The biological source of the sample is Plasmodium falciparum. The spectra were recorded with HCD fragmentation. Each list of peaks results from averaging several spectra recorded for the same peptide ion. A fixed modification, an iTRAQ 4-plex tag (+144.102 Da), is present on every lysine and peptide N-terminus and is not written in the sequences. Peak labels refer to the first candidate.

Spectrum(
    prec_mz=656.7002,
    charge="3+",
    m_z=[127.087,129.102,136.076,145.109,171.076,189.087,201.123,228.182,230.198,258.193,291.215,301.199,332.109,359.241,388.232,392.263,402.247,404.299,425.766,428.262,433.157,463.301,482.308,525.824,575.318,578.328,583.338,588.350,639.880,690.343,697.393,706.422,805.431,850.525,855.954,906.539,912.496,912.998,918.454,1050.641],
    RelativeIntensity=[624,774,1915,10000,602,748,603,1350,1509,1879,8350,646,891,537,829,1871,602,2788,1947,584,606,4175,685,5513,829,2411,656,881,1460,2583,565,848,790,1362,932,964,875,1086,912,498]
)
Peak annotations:
- 291.215: y1
- 392.263: y2
- 463.301: y3
- 578.328: y4
- 850.525: y5
- 425.766: y5^2
- 482.308: y6^2
- 1050.641: y7
- 525.824: y7^2
- 583.338: y8^2
- 639.880: y9^2
- 697.393: y10^2
- 805.431: y12^2
- 855.954: y13^2
- 258.193: b1
- 359.241: b2
- 575.318: b4
- 690.343: b5
- 918.454: b7
- 428.262: b3-H2O
- 230.198: a1
- 171.076: internal-TS-H2O
- 189.087: internal-TS
- 201.123: internal-SI
- 332.109: internal-SED
- 388.232: internal-KD
- 433.157: internal-TSED
- 588.350: internal-DSIK
- 145.109: intact tag
Candidate: LTSEDLDSIKDATK (99%)
PTMs: only the fixed ones
Intensity explained: 82%
Backbone bonds with an ion: 12 of 13
Order taken from the database: S3-E4